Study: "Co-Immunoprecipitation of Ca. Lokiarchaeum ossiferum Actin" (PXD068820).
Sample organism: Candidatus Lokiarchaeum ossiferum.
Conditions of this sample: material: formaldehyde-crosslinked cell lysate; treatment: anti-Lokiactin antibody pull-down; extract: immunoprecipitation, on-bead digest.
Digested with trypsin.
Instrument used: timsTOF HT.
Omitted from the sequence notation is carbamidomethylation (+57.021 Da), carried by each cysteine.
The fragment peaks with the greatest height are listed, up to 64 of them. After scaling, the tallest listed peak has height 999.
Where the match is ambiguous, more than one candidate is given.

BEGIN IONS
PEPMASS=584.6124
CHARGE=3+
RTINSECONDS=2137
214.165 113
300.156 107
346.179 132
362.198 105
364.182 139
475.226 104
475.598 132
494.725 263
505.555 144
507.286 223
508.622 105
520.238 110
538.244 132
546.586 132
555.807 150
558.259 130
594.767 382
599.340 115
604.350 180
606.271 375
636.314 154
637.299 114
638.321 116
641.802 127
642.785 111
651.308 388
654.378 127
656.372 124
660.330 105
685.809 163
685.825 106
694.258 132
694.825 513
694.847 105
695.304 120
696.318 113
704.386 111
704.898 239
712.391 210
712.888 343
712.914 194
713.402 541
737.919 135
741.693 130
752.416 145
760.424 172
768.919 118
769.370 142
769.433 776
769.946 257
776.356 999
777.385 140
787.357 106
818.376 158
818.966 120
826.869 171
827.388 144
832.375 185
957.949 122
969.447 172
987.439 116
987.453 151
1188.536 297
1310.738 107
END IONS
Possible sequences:
1. VTYSINSPFHEDQSK (firm)
Molecular formula: C77H114N20O27; Theoretical neutral mass: 1750.8162 Da; Share of listed intensity explained: 31%; Backbone bonds with an ion: 7 of 14; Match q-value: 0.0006; Source protein: 30S ribosomal protein S4 (NEF87_004553, A0ABY6HXL4); Residues: 150-164; Taxon: Candidatus Lokiarchaeum; Measured neutral mass: 1750.815 Da
Ions assigned:
b3-H2O 346.18
y3 362.20
b3 364.18
y10++ 594.77
y5 606.27
y11++ 651.31
b6-H2O 660.33
y12-H2O++ 685.83
y12++ 694.83
y13++ 776.36
y8-H2O 969.45
y8 987.45
y10 1188.54